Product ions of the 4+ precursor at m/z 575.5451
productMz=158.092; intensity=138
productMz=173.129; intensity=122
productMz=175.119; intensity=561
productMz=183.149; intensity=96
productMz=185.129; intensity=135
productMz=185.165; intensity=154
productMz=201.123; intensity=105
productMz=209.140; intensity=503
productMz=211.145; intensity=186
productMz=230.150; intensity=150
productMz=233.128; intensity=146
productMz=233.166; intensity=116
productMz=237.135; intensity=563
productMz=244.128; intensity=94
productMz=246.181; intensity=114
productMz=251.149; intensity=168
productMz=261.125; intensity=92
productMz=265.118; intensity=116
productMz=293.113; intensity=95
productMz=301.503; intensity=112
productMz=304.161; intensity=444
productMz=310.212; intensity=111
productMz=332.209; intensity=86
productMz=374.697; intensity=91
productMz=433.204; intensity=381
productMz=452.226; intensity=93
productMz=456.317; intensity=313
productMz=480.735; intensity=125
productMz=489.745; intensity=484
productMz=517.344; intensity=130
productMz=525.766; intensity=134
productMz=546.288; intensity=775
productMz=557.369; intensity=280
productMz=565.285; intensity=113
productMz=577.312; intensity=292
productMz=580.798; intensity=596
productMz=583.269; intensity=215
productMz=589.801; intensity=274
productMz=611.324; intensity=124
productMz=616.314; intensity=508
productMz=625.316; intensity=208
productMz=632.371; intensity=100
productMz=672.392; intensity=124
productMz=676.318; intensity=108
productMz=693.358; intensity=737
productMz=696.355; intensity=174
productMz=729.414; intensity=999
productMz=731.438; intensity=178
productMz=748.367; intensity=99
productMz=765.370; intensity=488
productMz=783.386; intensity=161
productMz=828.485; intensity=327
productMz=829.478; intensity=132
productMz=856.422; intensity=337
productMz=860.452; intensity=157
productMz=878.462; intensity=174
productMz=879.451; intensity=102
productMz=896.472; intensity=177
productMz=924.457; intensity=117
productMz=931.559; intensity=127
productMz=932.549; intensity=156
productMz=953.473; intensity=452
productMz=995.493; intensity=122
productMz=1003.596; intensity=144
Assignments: y4 at 546.288, y5 at 693.358, b11-H2O++ at 580.798, b2 at 237.135, y1 at 175.119, b12-H2O++ at 616.314, a2 at 209.140, b9++ at 489.745, y7 at 953.473, y2 at 304.161, y3 at 433.204, y6 at 856.422, b11++ at 589.801, b12++ at 625.316, internal-PY-CO at 233.128, y1-NH3 at 158.092, y8++ at 525.766, b9-H2O++ at 480.735, b6 at 611.324, internal-LS-CO at 173.129, internal-LS at 201.123, internal-PY at 261.125, b7++ at 374.697, b3-H2O at 332.209
Possible identities: {"HVLGGFHTELSAPPYFIEER": "near certain, 99%"}
Modifications: none
Theoretical neutral mass: 2298.1433 Da
Matched intensity: 52%
Bond coverage: 13 of 19
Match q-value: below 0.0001
Order not fixed by the main ion series: H1-V2, L3-F6, T8-E9, L10-S11
Likely interfering peptide: IHNSMISLVGDTPLVK, charge 3, m/z 575.32; its peaks: y2 at 246.181, b2 at 251.149, b4 at 452.226, y4 at 456.317, y5 at 557.369, b5 at 583.269, y6 at 672.392, b6 at 696.355, y7 at 729.414, b7 at 783.386, y8 at 828.485, b8 at 896.472

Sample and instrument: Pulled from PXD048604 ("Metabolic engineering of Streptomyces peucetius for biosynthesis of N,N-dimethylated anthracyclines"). Species of origin: Streptomyces peucetius subsp. caesius. Proteins were subjected to digestion with trypsin. Note that the data were acquired on Q Exactive HF with HCD fragmentation.